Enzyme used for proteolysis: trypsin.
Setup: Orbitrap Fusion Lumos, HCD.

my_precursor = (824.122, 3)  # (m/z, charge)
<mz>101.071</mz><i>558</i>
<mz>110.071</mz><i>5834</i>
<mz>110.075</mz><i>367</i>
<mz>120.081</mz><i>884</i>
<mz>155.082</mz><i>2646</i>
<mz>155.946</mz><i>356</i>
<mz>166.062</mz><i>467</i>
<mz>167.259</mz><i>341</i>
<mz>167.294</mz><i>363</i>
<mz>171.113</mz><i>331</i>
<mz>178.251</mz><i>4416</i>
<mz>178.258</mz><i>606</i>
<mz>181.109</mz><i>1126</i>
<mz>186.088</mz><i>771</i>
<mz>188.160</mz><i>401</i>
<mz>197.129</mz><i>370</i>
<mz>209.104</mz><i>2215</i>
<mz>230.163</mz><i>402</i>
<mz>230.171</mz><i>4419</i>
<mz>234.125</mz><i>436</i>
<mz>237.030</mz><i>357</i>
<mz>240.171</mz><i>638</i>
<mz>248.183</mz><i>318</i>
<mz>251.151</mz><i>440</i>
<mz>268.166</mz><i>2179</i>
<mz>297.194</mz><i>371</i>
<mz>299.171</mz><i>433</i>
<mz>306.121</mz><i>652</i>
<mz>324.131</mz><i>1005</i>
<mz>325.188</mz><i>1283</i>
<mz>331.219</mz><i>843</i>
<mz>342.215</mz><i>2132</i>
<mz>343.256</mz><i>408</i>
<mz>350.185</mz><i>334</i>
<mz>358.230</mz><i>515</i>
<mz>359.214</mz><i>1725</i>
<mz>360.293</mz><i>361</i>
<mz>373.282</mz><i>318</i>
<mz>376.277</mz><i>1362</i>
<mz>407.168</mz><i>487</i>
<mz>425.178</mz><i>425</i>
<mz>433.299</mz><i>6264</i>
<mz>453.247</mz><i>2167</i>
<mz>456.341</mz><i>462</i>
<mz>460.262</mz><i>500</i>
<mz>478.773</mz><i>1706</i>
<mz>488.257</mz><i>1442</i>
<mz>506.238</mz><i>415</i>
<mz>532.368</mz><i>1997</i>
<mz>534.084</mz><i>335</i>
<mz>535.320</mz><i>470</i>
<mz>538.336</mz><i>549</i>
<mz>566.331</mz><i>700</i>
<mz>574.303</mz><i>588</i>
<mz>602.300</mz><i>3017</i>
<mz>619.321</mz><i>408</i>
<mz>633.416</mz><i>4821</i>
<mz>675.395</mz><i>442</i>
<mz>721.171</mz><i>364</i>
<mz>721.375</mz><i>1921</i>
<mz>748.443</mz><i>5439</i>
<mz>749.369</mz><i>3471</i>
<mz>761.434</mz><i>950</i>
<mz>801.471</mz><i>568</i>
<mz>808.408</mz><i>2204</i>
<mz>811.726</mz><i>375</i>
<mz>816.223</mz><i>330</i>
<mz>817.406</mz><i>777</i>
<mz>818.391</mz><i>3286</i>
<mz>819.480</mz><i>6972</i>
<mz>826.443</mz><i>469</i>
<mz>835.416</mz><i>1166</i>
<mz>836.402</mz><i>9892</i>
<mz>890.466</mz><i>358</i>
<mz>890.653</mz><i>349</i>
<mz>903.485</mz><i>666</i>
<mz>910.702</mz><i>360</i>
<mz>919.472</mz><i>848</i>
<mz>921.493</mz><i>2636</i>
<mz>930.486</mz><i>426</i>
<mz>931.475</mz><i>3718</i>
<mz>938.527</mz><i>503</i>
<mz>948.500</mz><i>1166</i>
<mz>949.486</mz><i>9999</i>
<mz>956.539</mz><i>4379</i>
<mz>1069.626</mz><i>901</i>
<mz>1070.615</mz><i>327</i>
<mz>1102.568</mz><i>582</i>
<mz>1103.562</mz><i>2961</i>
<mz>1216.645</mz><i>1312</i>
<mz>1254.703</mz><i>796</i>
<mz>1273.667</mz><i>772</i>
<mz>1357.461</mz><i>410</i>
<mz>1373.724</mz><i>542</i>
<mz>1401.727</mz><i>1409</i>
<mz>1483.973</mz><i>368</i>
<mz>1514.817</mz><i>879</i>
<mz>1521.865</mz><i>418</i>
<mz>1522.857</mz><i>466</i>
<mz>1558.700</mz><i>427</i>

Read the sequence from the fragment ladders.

Precursor at m/z 824.122 and 3+, hence neutral mass 2469.344 Da.

The y-ion series, read from the C-terminus, with a start of 19.018 (water plus a proton):
y1 376.277: +357.259 = K(+229.16)
y2 433.299: +57.022 = G
y3 532.368: +99.069 = V
y4 633.416: +101.048 = T
y5 748.443: +115.027 = D
y6 819.480: +71.037 = A
y7 956.539: +137.059 = H
y8 1069.626: +113.087 = L/I
y10 1254.703: +185.077 = a gap, perhaps A + N, or G + Q
y(n) 1521.865: +267.162 = a gap (residues unknown)
From the last y ion to the whole peptide (MH+): 948.49 = a gap (residues unknown)

b series (read from the N-terminus; start 1.007, a proton):
b1 359.214: +358.207 = maybe E, after taking off the terminal +229.16
b2 488.257: +129.043 = E
b3 602.300: +114.043 = N
b4 749.369: +147.069 = F
b5 836.402: +87.033 = S
b6 949.486: +113.084 = L/I
b8 1103.562: +154.076 = a gap, perhaps G + P
b9 1216.645: +113.083 = L/I
b10 1273.667: +57.022 = G
b11 1401.727: +128.060 = Q
b12 1514.817: +113.090 = L/I

From these steps alone: <gap 358.207>ENFSL<gap 154.076>LGQLHADTVGK[TMT6plex]. Any L could be I.

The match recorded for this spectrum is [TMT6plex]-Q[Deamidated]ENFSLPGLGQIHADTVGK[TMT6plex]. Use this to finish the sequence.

[TMT6plex]-Q[Deamidated] weighs 358.206, for the gap of 358.207.
PG weighs 154.074, for the gap of 154.076.
Whole peptide: calculated 2469.327 Da, measured 2469.344.

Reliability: high
Matched peaks: 376.277 (y1); 433.299 (y2); 532.368 (y3); 633.416 (y4); 748.443 (y5); 819.480 (y6); 956.539 (y7); 478.773 (y7²⁺); 1069.626 (y8); 535.320 (y8²⁺); 1254.703 (y10); 1521.865 (y13); 761.434 (y13²⁺); 359.214 (b1); 488.257 (b2); 602.300 (b3); 749.369 (b4); 836.402 (b5); 949.486 (b6); 1103.562 (b8); 1216.645 (b9); 1273.667 (b10); 1401.727 (b11); 1514.817 (b12); 826.443 (b13²⁺); 919.472 (b15²⁺); 801.471 (y6-H2O); 938.527 (y7-H2O); 675.395 (y11-H2O²⁺); 818.391 (b5-H2O); 931.475 (b6-H2O); 331.219 (a1); 460.262 (a2); 574.303 (a3); 721.375 (a4); 808.408 (a5); 921.493 (a6); 1373.724 (a11); 155.082 (int(PG)); 171.113 (int(GL)); 181.109 (int(HA-CO)); 186.088 (int(GQ)); 209.104 (int(HA)); 251.151 (int(IH)); 268.166 (int(LPG)); 299.171 (int(LGQ)); 324.131 (int(HAD)); 325.188 (int(PGLG)); 425.178 (int(HADT)); 453.247 (int(PGLGQ)); 566.331 (int(PGLGQI)); 101.071 (Imm-Q); 110.071 (Imm-H); 120.081 (Imm-F); 230.171 (tag ion); 1522.857 (y13 13C)